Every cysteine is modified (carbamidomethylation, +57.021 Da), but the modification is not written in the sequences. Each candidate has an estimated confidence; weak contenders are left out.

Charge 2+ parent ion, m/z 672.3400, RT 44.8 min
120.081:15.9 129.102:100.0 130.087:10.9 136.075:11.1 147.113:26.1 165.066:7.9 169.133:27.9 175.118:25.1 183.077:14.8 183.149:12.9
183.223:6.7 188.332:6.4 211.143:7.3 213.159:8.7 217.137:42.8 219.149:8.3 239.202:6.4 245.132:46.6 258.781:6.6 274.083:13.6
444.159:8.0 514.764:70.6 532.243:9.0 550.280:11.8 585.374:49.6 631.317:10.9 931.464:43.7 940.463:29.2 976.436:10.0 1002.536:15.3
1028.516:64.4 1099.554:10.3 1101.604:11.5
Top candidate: LMAPGCEPLTVR - probable, 90%
Calculated monoisotopic mass: 1342.6737 Da
Precursor error: -6.2 ppm
Bonds covered: 5 of 11
Source protein: L-fucose kinase (FCSK, Q8N0W3)
Protein positions: 995-1006
Order not fixed by the main ion series: L1-M2, G5-E7, P8-V11
What each peak is:
120.081:15.9 [unknown] 129.102:100.0 [unknown] 130.087:10.9 [unknown] 136.075:11.1 [unknown] 147.113:26.1 [unknown] 165.066:7.9 [unknown] 169.133:27.9 [unknown] 175.118:25.1 [y1] 183.077:14.8 [unknown] 183.149:12.9 [int. PL-CO]
183.223:6.7 [unknown] 188.332:6.4 [unknown] 211.143:7.3 [int. PL] 213.159:8.7 [unknown] 217.137:42.8 [a2] 219.149:8.3 [unknown] 239.202:6.4 [unknown] 245.132:46.6 [b2] 258.781:6.6 [unknown] 274.083:13.6 [unknown]
444.159:8.0 [unknown] 514.764:70.6 [y9 2+] 532.243:9.0 [unknown] 550.280:11.8 [y10 2+] 585.374:49.6 [y5] 631.317:10.9 [unknown] 931.464:43.7 [y8] 940.463:29.2 [unknown] 976.436:10.0 [unknown] 1002.536:15.3 [unknown]
1028.516:64.4 [y9] 1099.554:10.3 [y10] 1101.604:11.5 [unknown]

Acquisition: Sample species: Homo sapiens. Conditions of this sample: run type: fraction series; material: kidney cortex biopsy, pooled; fraction: gel slice 07. Enzyme: trypsin. Acquisition instrument: Q Exactive HF.